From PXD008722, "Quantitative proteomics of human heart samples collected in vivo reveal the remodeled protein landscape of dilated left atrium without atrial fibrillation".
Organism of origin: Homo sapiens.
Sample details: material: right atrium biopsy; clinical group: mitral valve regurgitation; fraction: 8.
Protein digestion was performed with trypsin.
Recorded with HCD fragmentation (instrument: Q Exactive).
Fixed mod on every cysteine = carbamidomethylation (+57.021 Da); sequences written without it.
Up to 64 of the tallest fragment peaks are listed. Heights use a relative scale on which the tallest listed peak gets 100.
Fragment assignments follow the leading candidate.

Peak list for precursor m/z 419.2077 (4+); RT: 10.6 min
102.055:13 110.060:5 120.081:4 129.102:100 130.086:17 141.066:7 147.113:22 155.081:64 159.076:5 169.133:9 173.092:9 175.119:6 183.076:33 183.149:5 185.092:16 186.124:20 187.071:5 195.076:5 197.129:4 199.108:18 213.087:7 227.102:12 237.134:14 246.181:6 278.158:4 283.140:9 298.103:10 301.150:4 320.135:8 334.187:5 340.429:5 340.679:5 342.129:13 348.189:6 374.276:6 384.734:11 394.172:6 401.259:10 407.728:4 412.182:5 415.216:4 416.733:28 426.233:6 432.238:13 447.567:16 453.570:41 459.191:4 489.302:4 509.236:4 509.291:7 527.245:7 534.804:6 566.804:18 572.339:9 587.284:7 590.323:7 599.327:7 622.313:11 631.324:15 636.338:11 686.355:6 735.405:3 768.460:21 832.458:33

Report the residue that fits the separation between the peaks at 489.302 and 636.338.
They sit 147.036 apart, and that matches methionine (M) with oxidation (residue mass 147.035).

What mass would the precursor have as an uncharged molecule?
Using (m/z − 1.00728) × 4, the mass is 1672.802 Da.

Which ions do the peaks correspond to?
147.11 -> y1 +K, 246.18 -> y2 +V, 374.28 -> y3 +K, 489.30 -> y4 +D, 636.34 -> y5 +M(+15.99), 735.41 -> y6 +V, 832.46 -> y7 +P, 416.73 -> y7^2+, 278.16 -> y7^3+, 509.29 -> y9^2+ +GK, 566.80 -> y10^2+ +D, 631.32 -> y11^2+ +E, 453.57 -> y12^3+ +P, 340.43 -> y12^4+, 129.10 -> y1-18, 130.09 -> y1-17, 572.34 -> y5-64, 768.46 -> y7-64, 384.73 -> y7-64^2+, 407.73 -> y7-18^2+, 534.80 -> y10-64^2+, 599.33 -> y11-64^2+, 183.08 -> b2-18, 298.10 -> b3-18, 102.06 -> a1, 173.09 -> a2, 301.15 -> internal DGK, 342.13 -> internal DPE, 459.19 -> internal PVM(+15.99)D, 527.25 -> internal PEDGK, 587.28 -> internal PVM(+15.99)DK, 686.36 -> internal PVM(+15.99)DKV, 340.68 -> y12^4+ iso1

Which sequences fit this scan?
EADPEDGKPVM(+15.99)DKVK
P(correct): 99%